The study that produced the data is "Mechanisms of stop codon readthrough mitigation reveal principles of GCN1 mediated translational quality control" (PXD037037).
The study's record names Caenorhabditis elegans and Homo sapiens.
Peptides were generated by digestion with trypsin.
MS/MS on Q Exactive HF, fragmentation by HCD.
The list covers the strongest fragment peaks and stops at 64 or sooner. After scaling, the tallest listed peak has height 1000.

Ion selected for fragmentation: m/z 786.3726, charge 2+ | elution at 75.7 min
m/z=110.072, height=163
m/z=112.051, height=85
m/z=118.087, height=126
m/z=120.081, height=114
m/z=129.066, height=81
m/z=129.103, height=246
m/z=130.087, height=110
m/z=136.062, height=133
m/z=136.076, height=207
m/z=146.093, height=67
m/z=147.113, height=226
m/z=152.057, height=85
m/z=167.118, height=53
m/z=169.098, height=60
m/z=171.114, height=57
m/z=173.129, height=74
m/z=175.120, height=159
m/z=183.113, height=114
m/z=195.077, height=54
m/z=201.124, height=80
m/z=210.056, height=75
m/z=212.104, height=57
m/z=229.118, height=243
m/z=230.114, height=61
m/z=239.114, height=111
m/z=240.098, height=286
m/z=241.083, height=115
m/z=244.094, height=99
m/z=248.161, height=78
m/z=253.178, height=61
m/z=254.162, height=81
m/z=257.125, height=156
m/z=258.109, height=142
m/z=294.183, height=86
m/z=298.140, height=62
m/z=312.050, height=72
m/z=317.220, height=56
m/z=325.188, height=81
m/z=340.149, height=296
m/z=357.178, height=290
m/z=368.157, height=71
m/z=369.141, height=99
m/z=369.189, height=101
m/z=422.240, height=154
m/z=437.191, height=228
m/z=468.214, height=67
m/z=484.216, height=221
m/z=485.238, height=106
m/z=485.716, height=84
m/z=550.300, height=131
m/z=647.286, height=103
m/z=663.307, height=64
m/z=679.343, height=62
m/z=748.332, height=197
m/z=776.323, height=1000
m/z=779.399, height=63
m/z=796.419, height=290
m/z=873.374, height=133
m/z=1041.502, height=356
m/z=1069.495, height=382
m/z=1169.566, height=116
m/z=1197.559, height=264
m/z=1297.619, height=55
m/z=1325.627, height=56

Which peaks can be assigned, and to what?
y1 118.087
y7 796.419
b2 254.162
b3 369.189
b4 484.216
b5 647.286
b6 776.323
b7 873.374
b7²⁺ 437.191
b8²⁺ 485.716
b9 1069.495
b10 1197.559
b11 1325.627
b11²⁺ 663.307
y2-H2O 229.118
y3-H2O 357.178
y4-H2O 485.238
y7-NH3 779.399
a6 748.332
a9 1041.502
a10 1169.566
a11 1297.619
internal QE-CO 230.114
internal QE-H2O 240.098
internal QQ 257.125
internal QE 258.109
internal PPV 294.183
internal PVQ 325.188
internal PPVQ 422.240
internal PPVQQ 550.300
internal PPVQQE 679.343
imm Y 136.076

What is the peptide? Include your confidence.
RPDDYEPPVQQEV
Assignment confidence: 99%
Could also be: nothing close

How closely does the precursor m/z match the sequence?
With a calculated m/z of 786.3705, the error comes to +2.7 ppm.

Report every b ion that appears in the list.
b2, b3, b4, b5, b6, b7, b8, b9, b10 and b11.

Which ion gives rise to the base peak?
Ion b6 is the peak at m/z 776.323: the first 6 residues (RPDDYE), charge 1+.